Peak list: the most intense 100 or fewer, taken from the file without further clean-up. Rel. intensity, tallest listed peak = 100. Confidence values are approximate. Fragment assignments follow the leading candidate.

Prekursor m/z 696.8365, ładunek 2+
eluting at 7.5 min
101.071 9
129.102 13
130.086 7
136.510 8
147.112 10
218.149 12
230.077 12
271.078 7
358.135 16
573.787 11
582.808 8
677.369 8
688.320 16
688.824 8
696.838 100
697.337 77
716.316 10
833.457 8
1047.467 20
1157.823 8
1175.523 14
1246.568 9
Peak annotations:
y1: 147.112
y2: 218.149
y6: 677.369
y7: 833.457
b2: 230.077
b3: 358.135
b6: 716.316
b9: 1047.467
b10: 1175.523
b11: 1246.568
y1-H2O: 129.102
y1-NH3: 130.086
y10-NH3++: 573.787
parent-NH3++: 688.320
parent++: 696.838
imm. Q: 101.071
parent-NH3++ M+1: 688.824
parent++ M+1: 697.337
ID: NDQMARPAYQAK
Confidence in the match: 99%
Lower-ranked matches: none in contention
Modifications: none | Mass error: -2.3 ppm | Protein match: Propanediol dehydratase medium subunit PduD (pduD, A0A4P9C8G2) | Organism: Eubacterium maltosivorans

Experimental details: Material from Eubacterium maltosivorans was analysed. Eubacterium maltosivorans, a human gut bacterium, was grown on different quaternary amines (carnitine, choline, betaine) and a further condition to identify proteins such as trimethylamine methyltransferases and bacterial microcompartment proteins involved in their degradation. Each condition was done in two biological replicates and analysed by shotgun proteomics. The sample: material: cells; medium: basal medium with 2.5 g/L peptone and 2.5 g/L yeast extract; treatment: carnitine; dose: 20 mM; time: late exponential phase. Proteins were digested with trypsin. Fragment spectra were generated by HCD and measured on Orbitrap Exploris 480.